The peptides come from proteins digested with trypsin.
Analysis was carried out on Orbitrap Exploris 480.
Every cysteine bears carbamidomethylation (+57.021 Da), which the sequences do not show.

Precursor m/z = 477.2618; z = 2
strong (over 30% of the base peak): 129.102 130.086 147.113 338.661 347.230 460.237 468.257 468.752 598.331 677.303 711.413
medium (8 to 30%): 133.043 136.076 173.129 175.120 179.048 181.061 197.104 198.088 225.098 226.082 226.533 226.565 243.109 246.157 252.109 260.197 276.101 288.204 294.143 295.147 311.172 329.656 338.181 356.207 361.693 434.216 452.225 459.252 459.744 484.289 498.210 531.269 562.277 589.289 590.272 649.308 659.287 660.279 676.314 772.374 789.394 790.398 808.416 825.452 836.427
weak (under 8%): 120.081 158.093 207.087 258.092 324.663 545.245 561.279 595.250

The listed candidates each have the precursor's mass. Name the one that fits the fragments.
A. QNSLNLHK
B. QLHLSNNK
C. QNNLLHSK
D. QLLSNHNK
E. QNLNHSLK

Option E. Matched b and y fragment ions: 5 for A, 2 for B, 6 for C, 2 for D and 9 for E.

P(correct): 99%
Annotation: 147.113 y1, 260.197 y2, 347.230 y3, 484.289 y4, 598.331 y5, 711.413 y6, 356.207 y6(2+), 825.452 y7, 243.109 b2, 129.102 y1-H2O, 130.086 y1-NH3, 225.098 b2-H2O, 226.082 b2-NH3, 338.181 b3-H2O, 452.225 b4-H2O, 589.289 b5-H2O, 590.272 b5-NH3, 295.147 b5-H2O(2+), 676.314 b6-H2O, 677.303 b6-NH3, 338.661 b6-H2O(2+), 789.394 b7-H2O, 468.257 precursor-H2O(2+), 468.752 precursor-NH3(2+), 252.109 internal NH